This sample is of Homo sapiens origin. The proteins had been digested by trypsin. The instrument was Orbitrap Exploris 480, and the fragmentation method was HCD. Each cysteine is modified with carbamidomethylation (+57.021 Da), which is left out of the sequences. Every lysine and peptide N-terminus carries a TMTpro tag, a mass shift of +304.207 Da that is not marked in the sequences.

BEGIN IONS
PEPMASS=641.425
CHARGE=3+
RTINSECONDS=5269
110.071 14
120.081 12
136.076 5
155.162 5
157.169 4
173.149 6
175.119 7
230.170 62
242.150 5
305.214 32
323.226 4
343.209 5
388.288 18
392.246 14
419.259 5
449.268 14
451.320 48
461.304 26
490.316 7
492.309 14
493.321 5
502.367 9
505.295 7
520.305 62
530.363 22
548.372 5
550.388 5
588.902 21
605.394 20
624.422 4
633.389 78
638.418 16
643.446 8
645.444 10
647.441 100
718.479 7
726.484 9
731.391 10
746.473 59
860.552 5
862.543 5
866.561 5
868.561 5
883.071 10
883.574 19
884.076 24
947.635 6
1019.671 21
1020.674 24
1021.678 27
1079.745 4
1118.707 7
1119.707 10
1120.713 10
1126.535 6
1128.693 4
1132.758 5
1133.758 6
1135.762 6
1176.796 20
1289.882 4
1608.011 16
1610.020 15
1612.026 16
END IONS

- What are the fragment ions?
  451.32 (y1); 550.39 (y2); 647.44 (y3); 1079.75 (y4); 1176.80 (y5); 588.90 (y5++); 1289.88 (y6); 645.44 (y6++); 392.25 (b1); 449.27 (b2); 520.31 (b3); 633.39 (b4); 746.47 (b5); 638.42 (b7++); 492.31 (a3); 605.39 (a4); 718.48 (a5); 242.15 (internal GAI); 502.37 (internal PK-CO); 530.36 (internal PK); 643.45 (internal LPK); 726.48 (internal PKPV); 305.21 (intact tag)

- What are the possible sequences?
  SGAILPKPVK
Probability: 99%

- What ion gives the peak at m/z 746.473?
  For m/z 746.473, the assignment is b5: the first 5 residues (SGAIL), charge 1+.

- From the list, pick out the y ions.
  y1, y2, y3, y4, y5 and y6.

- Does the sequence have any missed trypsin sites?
  Missed sites: 0.